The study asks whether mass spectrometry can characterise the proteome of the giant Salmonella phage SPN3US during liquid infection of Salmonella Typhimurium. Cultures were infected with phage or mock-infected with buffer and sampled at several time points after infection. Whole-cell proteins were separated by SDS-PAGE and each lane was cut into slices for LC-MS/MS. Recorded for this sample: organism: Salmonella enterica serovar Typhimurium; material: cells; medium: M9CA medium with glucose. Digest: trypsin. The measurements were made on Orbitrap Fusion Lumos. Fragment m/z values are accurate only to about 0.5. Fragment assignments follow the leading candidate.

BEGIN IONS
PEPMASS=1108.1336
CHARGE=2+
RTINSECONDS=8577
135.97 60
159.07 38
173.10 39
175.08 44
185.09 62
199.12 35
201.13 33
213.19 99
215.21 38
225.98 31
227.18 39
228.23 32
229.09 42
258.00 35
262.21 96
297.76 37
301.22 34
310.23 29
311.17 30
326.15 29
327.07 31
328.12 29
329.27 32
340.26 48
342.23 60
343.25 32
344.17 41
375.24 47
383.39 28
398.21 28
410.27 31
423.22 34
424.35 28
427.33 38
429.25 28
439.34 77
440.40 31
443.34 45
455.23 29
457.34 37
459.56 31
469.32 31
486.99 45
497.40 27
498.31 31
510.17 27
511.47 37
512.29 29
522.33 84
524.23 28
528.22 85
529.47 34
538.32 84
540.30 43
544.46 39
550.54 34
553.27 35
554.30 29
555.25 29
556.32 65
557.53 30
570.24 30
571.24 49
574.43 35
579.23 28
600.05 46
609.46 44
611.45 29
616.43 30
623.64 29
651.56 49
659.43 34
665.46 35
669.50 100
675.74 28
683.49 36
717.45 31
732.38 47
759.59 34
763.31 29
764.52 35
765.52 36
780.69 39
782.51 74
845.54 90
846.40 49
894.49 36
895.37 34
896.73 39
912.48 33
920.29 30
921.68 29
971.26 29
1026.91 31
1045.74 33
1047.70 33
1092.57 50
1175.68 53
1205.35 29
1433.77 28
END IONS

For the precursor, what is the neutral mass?
It is 2214.253 Da, since (m/z − 1.00728) × 2 gives that value.

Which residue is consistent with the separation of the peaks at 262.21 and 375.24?
The gap amounts to 113.03; the matching residue is leucine or isoleucine (L/I) at residue mass 113.08.

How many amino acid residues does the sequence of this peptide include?
Length: 19 residues.

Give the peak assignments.
262.21: y2 +DK, 375.24: y3 +I, 522.33: y4 +F, 1433.77: y12, 717.45: y12²⁺, 213.19: b2 +LV, 342.23: b3 +E, 443.34: b4 +T, 556.32: b5 +L, 669.50: b6 +L, 782.51: b7 +L, 538.32: b5-H2O, 764.52: b7-H2O, 185.09: a2

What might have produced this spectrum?
LVETLLLIENTINNIFIDK
ID confidence: 99%
Lower-ranked matches: none found

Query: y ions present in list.
y2, y3, y4 and y12.

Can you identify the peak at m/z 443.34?
m/z 443.34 is b4: the first 4 residues (LVET), charge 1+.